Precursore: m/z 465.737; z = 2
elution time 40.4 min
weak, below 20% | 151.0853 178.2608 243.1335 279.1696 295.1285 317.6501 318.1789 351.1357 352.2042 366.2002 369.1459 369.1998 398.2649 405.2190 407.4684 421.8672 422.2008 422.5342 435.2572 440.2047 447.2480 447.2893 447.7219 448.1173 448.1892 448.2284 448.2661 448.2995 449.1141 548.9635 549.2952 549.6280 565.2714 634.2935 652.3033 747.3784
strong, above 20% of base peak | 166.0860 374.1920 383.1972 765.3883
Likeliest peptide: HPTSAASIF, 90%
Formula: C42H63N11O13; Theoretical neutral mass: 929.4607 Da; Explained intensity: 72%; Bonds covered: 3 of 8; Precursor neutral mass: 929.459 Da; Residues the ladder does not order: H1-A6
Identified fragments:
166.0860	y1
279.1696	y2
366.2002	y3
565.2714	b6
652.3033	b7
765.3883	b8
383.1972	b8++
634.2935	b7-H2O
317.6501	b7-H2O++
747.3784	b8-H2O
374.1920	b8-H2O++

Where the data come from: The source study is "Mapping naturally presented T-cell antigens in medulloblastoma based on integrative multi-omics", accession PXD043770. The material is from Homo sapiens. The sample: material: brain tumor tissue; clinical group: medulloblastoma; extract: HLA class I immunoprecipitation (W6/32). A protease was not used on the sample before the peptides were measured. Fragmentation by CID; spectra measured on Orbitrap Fusion Lumos.